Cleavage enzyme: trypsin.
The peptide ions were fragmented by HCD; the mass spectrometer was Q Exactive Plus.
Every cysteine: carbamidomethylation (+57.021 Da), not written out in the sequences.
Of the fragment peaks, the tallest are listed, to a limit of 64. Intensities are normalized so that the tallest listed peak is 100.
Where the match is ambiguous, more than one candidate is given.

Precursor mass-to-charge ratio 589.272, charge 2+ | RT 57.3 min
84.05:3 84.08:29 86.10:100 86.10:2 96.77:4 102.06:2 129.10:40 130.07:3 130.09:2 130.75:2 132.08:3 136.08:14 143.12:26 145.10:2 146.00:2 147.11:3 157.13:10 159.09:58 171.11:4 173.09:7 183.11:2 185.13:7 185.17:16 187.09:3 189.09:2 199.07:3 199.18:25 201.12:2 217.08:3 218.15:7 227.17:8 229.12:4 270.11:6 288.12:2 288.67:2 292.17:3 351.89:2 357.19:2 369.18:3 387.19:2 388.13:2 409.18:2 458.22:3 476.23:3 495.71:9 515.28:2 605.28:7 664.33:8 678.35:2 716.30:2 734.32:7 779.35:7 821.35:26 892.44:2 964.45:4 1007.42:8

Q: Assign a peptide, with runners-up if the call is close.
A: GLWSEEEEAK
How sure: 0.99
Other contenders: -

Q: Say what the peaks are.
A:
- 84.05: imm. E-H2O
- 84.08: imm. K-NH3
- 86.10: imm. L/I
- 102.06: imm. E
- 129.10: y1-H2O
- 130.09: y1-NH3
- 143.12: a2
- 147.11: y1
- 159.09: imm. W
- 171.11: b2
- 189.09: SE-CO internal
- 199.07: SE-H2O internal
- 201.12: y2-NH3
- 217.08: SE internal
- 218.15: y2
- 357.19: b3
- 388.13: EEE internal
- 458.22: y4-H2O
- 476.23: y4
- 495.71: y8-NH3(2+)
- 605.28: y5
- 716.30: y6-H2O
- 734.32: y6
- 821.35: y7
- 1007.42: y8